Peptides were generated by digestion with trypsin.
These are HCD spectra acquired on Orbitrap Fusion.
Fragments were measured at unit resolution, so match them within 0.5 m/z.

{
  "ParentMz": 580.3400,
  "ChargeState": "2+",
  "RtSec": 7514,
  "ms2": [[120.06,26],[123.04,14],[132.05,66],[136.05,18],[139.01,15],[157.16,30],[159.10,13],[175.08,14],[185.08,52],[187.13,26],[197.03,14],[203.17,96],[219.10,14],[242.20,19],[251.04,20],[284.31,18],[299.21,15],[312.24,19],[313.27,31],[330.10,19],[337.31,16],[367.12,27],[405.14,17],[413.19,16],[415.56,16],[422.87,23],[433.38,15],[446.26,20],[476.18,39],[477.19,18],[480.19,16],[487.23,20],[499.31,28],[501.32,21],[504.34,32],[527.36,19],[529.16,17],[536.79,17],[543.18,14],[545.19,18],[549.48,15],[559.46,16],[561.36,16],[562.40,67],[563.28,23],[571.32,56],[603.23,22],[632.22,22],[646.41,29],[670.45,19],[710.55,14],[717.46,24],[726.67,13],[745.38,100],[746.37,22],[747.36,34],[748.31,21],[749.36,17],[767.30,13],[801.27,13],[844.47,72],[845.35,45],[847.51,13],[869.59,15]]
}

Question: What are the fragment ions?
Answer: [(132.05, "y1"), (203.17, "y2"), (847.51, "y8"), (242.20, "b2"), (313.27, "b3"), (646.41, "b6"), (745.38, "b7"), (844.47, "b8"), (185.08, "y2-H2O"), (120.06, "F immonium"), (746.37, "b7+i"), (845.35, "b8+i")]

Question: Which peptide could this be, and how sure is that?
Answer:
  LQAFEGVVIAI 0.99

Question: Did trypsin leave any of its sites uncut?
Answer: Zero missed sites.

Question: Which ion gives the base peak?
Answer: What appears at m/z 745.38 is b7, namely the first 7 residues (LQAFEGV), charge 1+.

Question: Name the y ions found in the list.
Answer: y1, y2 and y8.